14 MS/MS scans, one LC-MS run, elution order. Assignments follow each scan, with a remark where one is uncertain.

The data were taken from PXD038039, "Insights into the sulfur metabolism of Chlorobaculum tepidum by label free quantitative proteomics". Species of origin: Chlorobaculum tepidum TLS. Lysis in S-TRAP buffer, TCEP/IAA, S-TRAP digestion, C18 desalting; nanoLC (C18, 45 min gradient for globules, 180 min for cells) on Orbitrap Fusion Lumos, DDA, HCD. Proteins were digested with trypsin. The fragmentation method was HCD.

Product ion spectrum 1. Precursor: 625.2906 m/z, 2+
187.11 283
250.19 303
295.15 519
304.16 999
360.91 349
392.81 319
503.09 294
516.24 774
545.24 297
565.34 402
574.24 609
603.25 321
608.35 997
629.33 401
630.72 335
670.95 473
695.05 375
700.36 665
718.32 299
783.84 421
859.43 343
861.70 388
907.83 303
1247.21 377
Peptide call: VSTDM(ox)ALPDER - 0.99
Explained intensity: 32%
Marked peaks: y2 304.16, y4 516.24, y5 629.33, y6 700.36, b2 187.11, b6-H2O 603.25

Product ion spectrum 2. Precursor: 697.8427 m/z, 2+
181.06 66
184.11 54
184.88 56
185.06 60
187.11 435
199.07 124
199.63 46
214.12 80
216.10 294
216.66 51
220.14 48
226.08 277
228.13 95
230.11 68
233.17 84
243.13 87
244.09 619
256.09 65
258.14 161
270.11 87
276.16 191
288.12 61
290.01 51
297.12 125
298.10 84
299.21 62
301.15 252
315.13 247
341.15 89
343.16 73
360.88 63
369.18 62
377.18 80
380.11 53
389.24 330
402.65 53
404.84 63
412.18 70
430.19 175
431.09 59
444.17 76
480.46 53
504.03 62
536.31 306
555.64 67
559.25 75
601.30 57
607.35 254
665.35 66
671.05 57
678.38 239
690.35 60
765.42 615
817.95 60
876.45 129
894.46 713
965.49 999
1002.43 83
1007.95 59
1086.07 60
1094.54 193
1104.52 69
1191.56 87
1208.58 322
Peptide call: SVNEAESAAFLEK - 0.99
Explained intensity: 78%
Marked peaks: y2 276.16, y3 389.24, y4 536.31, y5 607.35, y6 678.38, y7 765.42, y8 894.46, y9 965.49, y10 1094.54, y11 1208.58, b2 187.11, b3 301.15, b4 430.19, y2-H2O 258.14, y8-H2O 876.45, y11-NH3 1191.56, b4-H2O 412.18, int VN 214.12, int NE-CO 216.10, int NE-H2O 226.08, int SAA 230.11, int LE 243.13, int NE 244.09, int AES-H2O 270.11, int AES 288.12, int NEA-H2O 297.12, int NEA 315.13, int VNE 343.16, int SAAF 377.18, int NEAE 444.17

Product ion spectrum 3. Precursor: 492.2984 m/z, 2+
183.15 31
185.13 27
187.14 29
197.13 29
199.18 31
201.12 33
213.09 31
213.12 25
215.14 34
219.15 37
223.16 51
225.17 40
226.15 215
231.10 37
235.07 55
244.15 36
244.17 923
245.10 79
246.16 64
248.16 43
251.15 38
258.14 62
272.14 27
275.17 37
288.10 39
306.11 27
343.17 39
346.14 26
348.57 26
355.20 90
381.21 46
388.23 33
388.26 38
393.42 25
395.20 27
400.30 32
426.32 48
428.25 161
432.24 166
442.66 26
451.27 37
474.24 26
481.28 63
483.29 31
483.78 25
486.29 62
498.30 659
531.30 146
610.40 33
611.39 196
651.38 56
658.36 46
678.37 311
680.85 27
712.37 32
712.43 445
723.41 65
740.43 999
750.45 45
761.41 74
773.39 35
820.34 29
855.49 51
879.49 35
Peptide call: RILDIEPK - 0.90
Explained intensity: 59%
Marked peaks: y2 244.17, y4 486.29, b4 498.30, b5 611.39, b6 740.43, y2-H2O 226.15, y3-H2O 355.20, b4-NH3 481.28, b6-NH3 723.41, a6 712.43, parent-H2O(2+) 483.29, parent-NH3(2+) 483.78
Likely interfering peptide: ASM(ox)FVWAR, charge 2, m/z 492.24; its peaks: y2 246.16, b3 306.11, y3 432.24, y4 531.30, y5 678.37

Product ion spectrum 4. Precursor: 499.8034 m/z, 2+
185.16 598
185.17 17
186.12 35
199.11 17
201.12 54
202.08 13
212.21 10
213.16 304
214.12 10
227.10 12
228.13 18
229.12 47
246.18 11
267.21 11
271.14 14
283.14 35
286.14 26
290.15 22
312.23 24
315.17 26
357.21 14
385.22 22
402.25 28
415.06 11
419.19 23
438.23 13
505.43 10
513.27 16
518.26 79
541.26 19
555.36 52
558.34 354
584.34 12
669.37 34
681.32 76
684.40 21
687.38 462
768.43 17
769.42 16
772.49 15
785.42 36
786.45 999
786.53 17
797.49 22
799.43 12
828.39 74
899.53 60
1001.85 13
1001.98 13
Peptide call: VIVEGVNIR - 0.99
Explained intensity: 81%
Marked peaks: y3 402.25, y5 558.34, y6 687.38, y7 786.45, y8 899.53, b2 213.16, b3 312.23, y3-NH3 385.22, y6-H2O 669.37, y7-H2O 768.43, y7-NH3 769.42, a2 185.16, int VN-CO 186.12, int VE-CO 201.12, int VN 214.12, int NI 228.13, int VE 229.12, int GVN 271.14, int VEG 286.14

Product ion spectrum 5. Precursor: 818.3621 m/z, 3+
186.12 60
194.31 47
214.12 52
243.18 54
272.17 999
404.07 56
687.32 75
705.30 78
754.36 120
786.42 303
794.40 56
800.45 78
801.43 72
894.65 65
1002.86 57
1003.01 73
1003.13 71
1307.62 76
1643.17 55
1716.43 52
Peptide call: GGLENVNVEM(ox)TSGM(ox)LSDHYDPR - 0.60; else other - 0.40
Marked peaks: y2 272.17, y5 687.32, int NV-CO 186.12, int NV 214.12

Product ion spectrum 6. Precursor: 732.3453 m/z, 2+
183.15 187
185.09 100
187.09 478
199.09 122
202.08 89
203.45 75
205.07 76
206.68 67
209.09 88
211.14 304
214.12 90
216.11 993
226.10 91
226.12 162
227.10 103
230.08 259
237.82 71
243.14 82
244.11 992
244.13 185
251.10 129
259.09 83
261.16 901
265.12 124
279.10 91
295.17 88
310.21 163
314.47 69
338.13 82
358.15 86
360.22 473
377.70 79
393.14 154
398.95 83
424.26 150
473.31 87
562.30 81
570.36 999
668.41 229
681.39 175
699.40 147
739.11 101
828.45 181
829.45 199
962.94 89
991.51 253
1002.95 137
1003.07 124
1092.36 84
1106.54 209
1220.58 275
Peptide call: GWNDYEEPLVNK - 0.99
Explained intensity: 75%
Marked peaks: y2 261.16, y3 360.22, y4 473.31, y5 570.36, y6 699.40, y7 828.45, y8 991.51, y9 1106.54, y10 1220.58, b2 244.11, b3 358.15, y2-H2O 243.14, y2-NH3 244.13, y6-H2O 681.39, b2-H2O 226.10, a2 216.11, int PL-CO 183.15, int ND-CO 202.08, int EP-H2O 209.09, int PL 211.14, int VN 214.12, int EP 227.10, int ND 230.08, int DY-CO 251.10, int EE 259.09, int DY 279.10, int PLV 310.21, int NDY 393.14, int PLVN 424.26

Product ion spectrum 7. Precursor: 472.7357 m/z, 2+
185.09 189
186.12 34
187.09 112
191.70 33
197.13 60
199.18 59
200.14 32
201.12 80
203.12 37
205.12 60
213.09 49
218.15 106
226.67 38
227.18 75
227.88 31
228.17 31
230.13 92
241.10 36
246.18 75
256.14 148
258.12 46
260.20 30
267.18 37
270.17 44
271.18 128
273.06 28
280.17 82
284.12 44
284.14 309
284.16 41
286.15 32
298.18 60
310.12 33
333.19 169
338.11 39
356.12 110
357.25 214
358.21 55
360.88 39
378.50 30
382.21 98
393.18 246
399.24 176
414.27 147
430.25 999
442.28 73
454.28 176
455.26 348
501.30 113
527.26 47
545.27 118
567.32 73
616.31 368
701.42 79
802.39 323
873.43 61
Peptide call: AAWADPWK - 0.99
Explained intensity: 37%
Marked peaks: y2 333.19, y3 430.25, y4 545.27, y5 616.31, y6 802.39, y7 873.43, y4-H2O 527.26, y6-NH3(2+) 393.18, int ADP 284.12
Likely interfering peptide: GKVNPAFSLSPVAK, charge 3, m/z 472.27; its peaks: b2 186.12, y2 218.15, b4 399.24, y4 414.27, y5 501.30, b6 567.32, y7 701.42

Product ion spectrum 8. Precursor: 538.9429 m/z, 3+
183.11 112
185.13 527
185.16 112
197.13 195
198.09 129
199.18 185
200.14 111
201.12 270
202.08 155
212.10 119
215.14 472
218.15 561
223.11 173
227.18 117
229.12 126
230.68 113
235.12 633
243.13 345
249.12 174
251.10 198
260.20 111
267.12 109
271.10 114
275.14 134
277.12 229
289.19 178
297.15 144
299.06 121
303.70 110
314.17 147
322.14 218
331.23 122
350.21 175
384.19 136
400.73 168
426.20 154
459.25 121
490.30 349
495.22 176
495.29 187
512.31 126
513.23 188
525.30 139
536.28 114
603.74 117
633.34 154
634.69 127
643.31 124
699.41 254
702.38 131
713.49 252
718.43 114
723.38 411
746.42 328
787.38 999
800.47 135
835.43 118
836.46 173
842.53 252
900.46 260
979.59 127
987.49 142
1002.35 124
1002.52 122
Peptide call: ALELSNSIGADLM(ox)HK - 0.90
Explained intensity: 20%
Marked peaks: y7 787.38, y8 900.46, y9 987.49, b2 185.13, b3 314.17, y7-CH4SO 723.38, y8-CH4SO 836.46

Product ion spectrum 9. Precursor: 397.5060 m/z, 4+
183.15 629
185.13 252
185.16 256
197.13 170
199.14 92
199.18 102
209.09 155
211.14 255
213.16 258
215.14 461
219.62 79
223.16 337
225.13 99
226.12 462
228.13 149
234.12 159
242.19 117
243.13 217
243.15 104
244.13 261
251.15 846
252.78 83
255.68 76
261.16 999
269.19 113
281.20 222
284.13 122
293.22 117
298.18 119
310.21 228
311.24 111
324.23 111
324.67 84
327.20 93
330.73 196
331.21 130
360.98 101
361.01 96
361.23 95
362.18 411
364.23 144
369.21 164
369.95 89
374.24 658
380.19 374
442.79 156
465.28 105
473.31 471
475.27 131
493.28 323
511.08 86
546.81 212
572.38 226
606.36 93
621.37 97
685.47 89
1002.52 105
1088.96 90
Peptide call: ALELHLKPIVVINK - 0.90
Explained intensity: 37%
Marked peaks: y2 261.16, y3 374.24, y4 473.31, y5 572.38, y6 685.47, b2 185.13, y2-H2O 243.15, y2-NH3 244.13, int PIV 310.21, int VIN 327.20, int ELH-H2O 362.18, int LHL 364.23, int ELH 380.19, int LELH 493.28

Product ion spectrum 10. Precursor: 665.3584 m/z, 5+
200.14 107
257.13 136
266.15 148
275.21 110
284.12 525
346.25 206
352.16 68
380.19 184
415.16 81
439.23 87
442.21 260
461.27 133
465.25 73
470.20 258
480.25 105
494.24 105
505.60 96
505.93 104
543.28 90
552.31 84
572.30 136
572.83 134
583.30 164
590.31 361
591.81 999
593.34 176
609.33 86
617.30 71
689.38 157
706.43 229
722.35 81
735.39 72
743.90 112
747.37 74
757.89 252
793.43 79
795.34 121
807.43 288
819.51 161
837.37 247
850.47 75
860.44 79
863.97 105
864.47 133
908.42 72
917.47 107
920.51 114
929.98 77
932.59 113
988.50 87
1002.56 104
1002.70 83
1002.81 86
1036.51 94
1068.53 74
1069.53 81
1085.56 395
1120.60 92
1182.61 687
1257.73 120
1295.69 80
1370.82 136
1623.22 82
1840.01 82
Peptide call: VAMPADWPNNLLIKDHVIIPPANNVEDAKK - 0.90
Explained intensity: 55%
Marked peaks: y2 275.21, y3 346.25, y4 461.27, y5 590.31, y6 689.38, y8 917.47, y9 988.50, y10 1085.56, y10(2+) 543.28, y11 1182.61, y11(2+) 591.81, y12 1295.69, y5-H2O 572.30, y10-NH3 1068.53, y11-NH3(2+) 583.30, int PPA 266.15, int PAD 284.12, int DHV 352.16, int PPAN 380.19, int MPAD 415.16, int PNNL 439.23, int DHVI 465.25, int PADW 470.20, int KDHV 480.25, int PPANN 494.24, int PNNLL 552.31, y10-NH3 iso1 1069.53

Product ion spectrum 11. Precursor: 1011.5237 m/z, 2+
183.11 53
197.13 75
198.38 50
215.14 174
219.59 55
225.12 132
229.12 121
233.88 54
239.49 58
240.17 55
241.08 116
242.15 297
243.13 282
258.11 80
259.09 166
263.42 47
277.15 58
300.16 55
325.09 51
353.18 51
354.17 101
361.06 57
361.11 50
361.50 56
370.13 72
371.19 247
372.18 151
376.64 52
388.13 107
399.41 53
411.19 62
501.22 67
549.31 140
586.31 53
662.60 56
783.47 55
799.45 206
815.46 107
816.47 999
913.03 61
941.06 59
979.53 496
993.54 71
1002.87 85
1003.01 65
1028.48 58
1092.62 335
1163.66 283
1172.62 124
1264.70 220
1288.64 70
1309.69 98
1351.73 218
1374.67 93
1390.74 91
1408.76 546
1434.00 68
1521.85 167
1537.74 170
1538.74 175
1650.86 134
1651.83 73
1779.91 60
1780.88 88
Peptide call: IEEELGSTALYPGIGAFRV - 0.90
Explained intensity: 62%
Marked peaks: y5 549.31, y8 816.47, y9 979.53, y10 1092.62, y11 1163.66, y12 1264.70, y13 1351.73, y14 1408.76, y15 1521.85, y17 1779.91, b2 243.13, b3 372.18, b4 501.22, y8-NH3 799.45, y14-H2O 1390.74, b2-H2O 225.12, b3-H2O 354.17, a2 215.14, parent-NH3(2+) 1003.01, int EE-H2O 241.08, int EE 259.09, int LY 277.15, int ELG 300.16, int EEE-H2O 370.13, int EEE 388.13
Likely interfering peptide: LQEIYSDLEDRLEGIEV, charge 2, m/z 1011.01; its peaks: b2 242.15, b3 371.19, y7 815.46, y10 1172.62, y12 1374.67, y13 1537.74

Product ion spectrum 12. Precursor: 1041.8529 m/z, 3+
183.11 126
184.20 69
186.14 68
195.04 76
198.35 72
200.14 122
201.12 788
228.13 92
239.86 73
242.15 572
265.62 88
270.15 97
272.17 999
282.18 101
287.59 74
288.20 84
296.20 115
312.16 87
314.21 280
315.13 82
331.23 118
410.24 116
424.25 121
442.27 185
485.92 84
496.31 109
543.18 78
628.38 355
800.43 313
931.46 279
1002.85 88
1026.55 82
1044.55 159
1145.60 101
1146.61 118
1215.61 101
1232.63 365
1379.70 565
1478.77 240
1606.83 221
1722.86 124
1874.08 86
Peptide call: SLLQVTVENAM(ox)EADQVFSTLMGDKVEPR - 0.90
Explained intensity: 78%
Marked peaks: y2 272.17, y5 628.38, y7 800.43, y8 931.46, y9 1044.55, y10 1145.60, y11 1232.63, y12 1379.70, y13 1478.77, y14 1606.83, b2 201.12, b3 314.21, b4 442.27, y11-NH3 1215.61, b2-H2O 183.11, b3-H2O 296.20, b4-H2O 424.25, int QV-CO 200.14, int QV 228.13, int LQ 242.15, int ENA 315.13, y10 iso1 1146.61

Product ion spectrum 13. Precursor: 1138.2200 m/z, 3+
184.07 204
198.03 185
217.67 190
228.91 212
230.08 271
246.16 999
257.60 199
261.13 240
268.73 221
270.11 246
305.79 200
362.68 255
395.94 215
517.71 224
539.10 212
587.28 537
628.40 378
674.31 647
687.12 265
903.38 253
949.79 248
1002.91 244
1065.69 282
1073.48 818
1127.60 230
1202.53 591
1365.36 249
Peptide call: AINSYNSVTSQPVTLVYM(ox)LLEGINDSPEDAR - 0.60; else other - 0.40
Marked peaks: y2 246.16, y5 587.28, y6 674.31, y8 903.38, y10 1073.48, y11 1202.53, int M(ox)L 261.13

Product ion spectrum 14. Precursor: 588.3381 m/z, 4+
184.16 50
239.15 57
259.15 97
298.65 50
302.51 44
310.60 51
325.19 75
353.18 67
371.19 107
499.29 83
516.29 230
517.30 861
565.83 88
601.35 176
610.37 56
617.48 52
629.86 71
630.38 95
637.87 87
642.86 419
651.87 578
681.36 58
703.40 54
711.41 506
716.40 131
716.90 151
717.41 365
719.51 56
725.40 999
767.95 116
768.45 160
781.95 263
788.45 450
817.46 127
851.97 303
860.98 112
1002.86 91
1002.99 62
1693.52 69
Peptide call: VRLFRPFDVATFIASLPSSVK - 0.90
Explained intensity: 76%
Marked peaks: y5 517.30, y5(2+) 259.15, y6 630.38, y7 717.41, y8 788.45, b8(2+) 516.29, b9(2+) 565.83, b10(2+) 601.35, b11(2+) 651.87, b12(2+) 725.40, b13(2+) 781.95, b14(2+) 817.46, b15(2+) 860.98, y5-H2O 499.29, b2-NH3 239.15, b11-H2O(2+) 642.86, b12-H2O(2+) 716.40, b15-H2O(2+) 851.97, int PSSV 371.19, b12-H2O(2+) iso1 716.90